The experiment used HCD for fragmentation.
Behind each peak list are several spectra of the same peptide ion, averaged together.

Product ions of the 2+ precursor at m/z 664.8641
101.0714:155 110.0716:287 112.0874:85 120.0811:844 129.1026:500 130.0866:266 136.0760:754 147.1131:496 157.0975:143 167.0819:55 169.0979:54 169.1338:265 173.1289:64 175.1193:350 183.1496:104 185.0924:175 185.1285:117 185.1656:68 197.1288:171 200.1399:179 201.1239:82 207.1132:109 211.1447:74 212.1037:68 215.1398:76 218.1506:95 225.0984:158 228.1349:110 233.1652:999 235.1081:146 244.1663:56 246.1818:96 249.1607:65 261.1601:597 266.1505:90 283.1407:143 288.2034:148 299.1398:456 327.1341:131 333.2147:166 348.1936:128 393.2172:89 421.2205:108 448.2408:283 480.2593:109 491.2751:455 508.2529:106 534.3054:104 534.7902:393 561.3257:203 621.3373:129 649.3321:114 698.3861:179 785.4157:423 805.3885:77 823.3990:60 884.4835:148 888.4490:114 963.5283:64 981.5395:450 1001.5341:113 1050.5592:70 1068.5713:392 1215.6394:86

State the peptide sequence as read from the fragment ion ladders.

In neutral form, the 2+ precursor at m/z 664.8641 has a mass of 1327.714 Da.

y ladder (C-terminus first), start = water + proton (19.018):
y1 147.1131: +128.0953 = K
y2 246.1818: +99.0687 = V
y3 333.2147: +87.0329 = S
y4 448.2408: +115.0261 = a mass that would fit D
y5 561.3257: +113.0849 = L/I
y6 698.3861: +137.0604 = H
y7 785.4157: +87.0296 = S
y8 884.4835: +99.0678 = V
y9 981.5395: +97.0560 = P
y10 1068.5713: +87.0318 = S
y11 1215.6394: +147.0681 = F
Step from the final y ion to the whole peptide (MH+): 113.08 = L/I

b series read N-terminus first; origin at a proton (1.007):
b2 261.1601: +260.1528 = a gap that could be F + L/I
b3 348.1936: +87.0335 = S

Partial sequence: LFSPVSHL<gap 115.0261>SVK. Mass does not tell L from I, so L stands for either.

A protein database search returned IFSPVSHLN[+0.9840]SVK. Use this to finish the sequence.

N[+0.9840] accounts for the 115.0261 gap (calc. 115.027).
Its calculated mass is 1327.714 Da, and the precursor gives 1327.714.

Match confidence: secure
Fragment assignments:
y1 +K: 147.1131
y2 +V: 246.1818
y3 +S: 333.2147
y4 +N[+0.9840]: 448.2408
y5 +L: 561.3257
y6 +H: 698.3861
y7 +S: 785.4157
y7++: 393.2172
y8 +V: 884.4835
y9 +P: 981.5395
y9++: 491.2751
y10 +S: 1068.5713
y10++: 534.7902
y11 +F: 1215.6394
b2 +IF: 261.1601
b3 +S: 348.1936
y1-H2O: 129.1026
y1-NH3: 130.0866
y9-H2O: 963.5283
y10-H2O: 1050.5592
a2: 233.1652
int SP-CO: 157.0975
int SP-H2O: 167.0819
int PV-CO: 169.1338
int SP: 185.0924
int PV: 197.1288
int FS-CO: 207.1132
int SH: 225.0984
int FS: 235.1081
int PVSH: 421.2205
int PVSHL: 534.3054
int PVSHLN[+0.9840]: 649.3321
imm. H: 110.0716
imm. F: 120.0811